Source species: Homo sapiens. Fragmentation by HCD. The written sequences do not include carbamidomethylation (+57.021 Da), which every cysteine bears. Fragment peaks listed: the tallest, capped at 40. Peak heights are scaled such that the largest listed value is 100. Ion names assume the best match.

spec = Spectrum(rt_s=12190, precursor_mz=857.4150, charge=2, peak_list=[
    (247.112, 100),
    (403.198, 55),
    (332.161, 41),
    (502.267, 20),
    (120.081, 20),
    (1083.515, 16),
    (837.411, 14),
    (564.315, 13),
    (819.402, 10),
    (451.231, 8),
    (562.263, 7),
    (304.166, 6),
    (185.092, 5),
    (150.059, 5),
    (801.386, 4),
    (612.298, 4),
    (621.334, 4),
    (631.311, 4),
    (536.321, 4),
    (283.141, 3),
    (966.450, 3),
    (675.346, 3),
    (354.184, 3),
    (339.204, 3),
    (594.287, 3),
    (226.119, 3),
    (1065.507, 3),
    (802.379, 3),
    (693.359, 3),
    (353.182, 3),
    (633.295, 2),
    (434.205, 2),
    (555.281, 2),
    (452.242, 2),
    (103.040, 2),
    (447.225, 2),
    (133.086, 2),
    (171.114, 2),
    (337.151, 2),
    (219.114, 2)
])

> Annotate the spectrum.
150.059,y1
247.112,y2
633.295,y6
801.386,y8
1083.515,y11
185.092,b2
332.161,b3
403.198,b4
502.267,b5
631.311,b6
1065.507,y11-H2O
304.166,a3
171.114,AV internal
219.114,AF internal
226.119,PQ internal
283.141,PQG internal
339.204,GPAL internal
447.225,FAVE internal
451.231,PQGPA internal
555.281,PALGSE internal
564.315,PQGPAL internal
120.081,imm(F)

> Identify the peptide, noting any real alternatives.
  [+42.0106]-AAFAVEPQGPALGSEPM	99%